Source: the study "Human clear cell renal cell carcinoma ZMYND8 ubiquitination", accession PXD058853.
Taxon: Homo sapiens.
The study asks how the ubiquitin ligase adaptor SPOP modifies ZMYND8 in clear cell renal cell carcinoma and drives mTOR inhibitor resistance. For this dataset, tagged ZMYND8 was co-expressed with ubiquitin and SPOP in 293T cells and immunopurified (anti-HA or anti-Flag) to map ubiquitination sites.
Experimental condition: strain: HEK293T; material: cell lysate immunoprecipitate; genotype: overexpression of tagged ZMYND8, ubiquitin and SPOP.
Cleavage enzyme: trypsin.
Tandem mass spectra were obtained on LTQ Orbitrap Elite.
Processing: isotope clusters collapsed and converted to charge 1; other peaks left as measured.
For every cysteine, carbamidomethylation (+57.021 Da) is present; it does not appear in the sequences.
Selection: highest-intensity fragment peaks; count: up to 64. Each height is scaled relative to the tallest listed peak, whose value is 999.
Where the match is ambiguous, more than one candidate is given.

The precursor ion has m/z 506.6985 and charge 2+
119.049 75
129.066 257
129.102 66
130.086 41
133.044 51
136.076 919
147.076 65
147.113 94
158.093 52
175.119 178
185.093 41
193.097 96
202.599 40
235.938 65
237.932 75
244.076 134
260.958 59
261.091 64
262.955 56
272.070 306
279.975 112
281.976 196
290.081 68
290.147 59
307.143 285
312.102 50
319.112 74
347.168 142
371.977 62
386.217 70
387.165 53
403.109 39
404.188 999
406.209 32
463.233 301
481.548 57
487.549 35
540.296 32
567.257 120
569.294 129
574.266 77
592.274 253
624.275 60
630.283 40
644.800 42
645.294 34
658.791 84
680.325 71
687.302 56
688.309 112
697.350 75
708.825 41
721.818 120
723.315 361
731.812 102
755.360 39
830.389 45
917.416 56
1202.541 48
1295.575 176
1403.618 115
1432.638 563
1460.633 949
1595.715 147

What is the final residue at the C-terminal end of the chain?
Lysine, i.e. K.

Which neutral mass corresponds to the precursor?
With 1.00728 as the proton mass, (m/z − 1.00728) × 2 = 1011.382 Da.

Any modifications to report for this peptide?
Modifications to report: none.

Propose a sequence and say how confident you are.
ECMEGVCK (confidence 99%)

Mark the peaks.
{"147.113": "y1", "307.143": "y2", "406.209": "y3", "463.233": "y4", "592.274": "y5", "723.315": "y6", "290.081": "b2", "129.102": "y1-H2O", "130.086": "y1-NH3", "574.266": "y5-H2O", "272.070": "b2-H2O", "403.109": "b3-H2O", "133.044": "C(cam) immonium"}

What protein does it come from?
Enhancer of rudimentary homolog (ERH, P84090), residues 27 to 34.

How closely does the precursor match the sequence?
Calculated m/z: 506.6985; error: +0.1 ppm.